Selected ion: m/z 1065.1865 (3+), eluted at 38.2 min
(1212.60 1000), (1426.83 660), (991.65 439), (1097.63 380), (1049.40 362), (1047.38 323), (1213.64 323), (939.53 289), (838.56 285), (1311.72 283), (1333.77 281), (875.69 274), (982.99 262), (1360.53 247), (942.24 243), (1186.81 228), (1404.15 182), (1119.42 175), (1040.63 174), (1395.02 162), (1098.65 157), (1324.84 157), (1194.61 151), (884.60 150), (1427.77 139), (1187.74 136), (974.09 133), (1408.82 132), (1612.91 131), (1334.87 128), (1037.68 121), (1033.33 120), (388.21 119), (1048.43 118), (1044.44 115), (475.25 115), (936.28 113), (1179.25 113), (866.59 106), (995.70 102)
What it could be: {"LLSQSGPVHAPVFTM[Oxidation]SVDVDGTTYEASGPSK": 0.90}
Chemical formula: C139H217N35O49S | Calculated mass: 3192.5285 Da | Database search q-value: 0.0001 | Source protein: Spermatid perinuclear RNA-binding protein (STRBP, Q96SI9) | Protein's organism: Homo sapiens | Order not shown by the fragments: L1-V12, F13-M15, S16-V17, Y24-A26, G28-K31
Ions assigned: 388.21 (y4); 475.25 (y5 +S); 838.56 (y8 +YEA); 939.53 (y9 +T); 1040.63 (y10 +T); 1097.63 (y11 +G); 1212.60 (y12 +D); 1311.72 (y13 +V); 1426.83 (y14 +D); 1612.91 (y16 +SV); 1186.81 (b12); 884.60 (b17^2); 942.24 (b18^2 +D); 991.65 (b19^2 +V); 1049.40 (b20^2 +D); 1360.53 (b26^2); 1404.15 (b27^2 +S); 1194.61 (y12-18); 1408.82 (y14-18); 995.70 (y19-18^2); 875.69 (b17-18^2); 1395.02 (b27-18^2); 1098.65 (y11+i); 1187.74 (b12+i); 1213.64 (y12+i); 1427.77 (y14+i)

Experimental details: The material is from Homo sapiens. Conditions of this sample: strain: HEK293T; material: cells; treatment: bait: MALAT1-targeting guide RNA; method: CARPID proximity labelling, LC-MS/MS. Protein cleavage by trypsin. MS2 resolution: low (0.5 m/z tolerance).